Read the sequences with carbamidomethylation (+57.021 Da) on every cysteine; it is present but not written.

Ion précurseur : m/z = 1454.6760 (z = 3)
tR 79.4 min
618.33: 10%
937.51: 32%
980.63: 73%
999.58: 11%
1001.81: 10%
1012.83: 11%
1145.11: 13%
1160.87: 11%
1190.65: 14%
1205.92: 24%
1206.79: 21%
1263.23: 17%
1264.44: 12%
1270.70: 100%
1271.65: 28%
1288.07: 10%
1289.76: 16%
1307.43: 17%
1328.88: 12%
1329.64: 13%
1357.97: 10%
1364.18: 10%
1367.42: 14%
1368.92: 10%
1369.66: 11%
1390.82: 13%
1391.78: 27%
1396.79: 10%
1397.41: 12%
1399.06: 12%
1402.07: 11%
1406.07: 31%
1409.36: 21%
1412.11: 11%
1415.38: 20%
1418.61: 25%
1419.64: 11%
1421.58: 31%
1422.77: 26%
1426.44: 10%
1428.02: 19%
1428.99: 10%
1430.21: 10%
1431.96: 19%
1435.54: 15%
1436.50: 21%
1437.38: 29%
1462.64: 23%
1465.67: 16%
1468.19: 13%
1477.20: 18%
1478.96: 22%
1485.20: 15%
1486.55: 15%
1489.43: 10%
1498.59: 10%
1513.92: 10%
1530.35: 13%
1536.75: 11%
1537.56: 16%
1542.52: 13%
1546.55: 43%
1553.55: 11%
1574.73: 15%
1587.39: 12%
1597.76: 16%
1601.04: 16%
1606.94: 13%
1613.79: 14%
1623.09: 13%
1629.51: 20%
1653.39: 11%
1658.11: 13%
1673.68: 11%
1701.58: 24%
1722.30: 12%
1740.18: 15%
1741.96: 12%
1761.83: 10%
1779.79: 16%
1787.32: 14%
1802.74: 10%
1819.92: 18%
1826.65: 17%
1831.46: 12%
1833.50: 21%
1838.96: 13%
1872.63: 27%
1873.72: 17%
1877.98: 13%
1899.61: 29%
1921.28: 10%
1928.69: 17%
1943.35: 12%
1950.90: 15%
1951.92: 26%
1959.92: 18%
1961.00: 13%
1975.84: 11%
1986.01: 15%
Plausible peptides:
* FAMDVPVSELAETDENSDPQIISPYENVPSSSFFSAEPSK selected as M+1 - 0.55
* FAMDVPVSELAETDENSDPQIISPYEN(deam)VPSSSFFSAEPSK - 0.30
* anything else - 0.15
From protein: Ankyrin-2 (Ank2, Q8C8R3); Neutral mass: 4361.006 Da (M+1 peak)
Interpreted peaks (first sequence):
618.33	y6
980.63	y18^2+
999.58	y9
1145.11	b21^2+
1270.70	y12
1271.65	y12 13C
1289.76	b12
1307.43	y24^2+
1364.18	y25^2+
1369.66	y13
1390.82	b13
1465.67	y14-H2O
1486.55	y27^2+
1536.75	y28^2+
1546.55	b28^2+
1872.63	b34^2+ or y17
1899.61	y35^2+
1950.90	b18
1959.92	y18
1961.00	y18 13C

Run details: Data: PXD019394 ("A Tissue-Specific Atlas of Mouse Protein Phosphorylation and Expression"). The analysed material came from Mus musculus. Experimental condition: run type: fraction series; material: brain; extract: whole proteome, in-gel tryptic digest; fraction: 2. The proteins had been digested by trypsin. Instrument: LTQ Orbitrap; fragmentation: CID. Fragment tolerance: 0.5 m/z.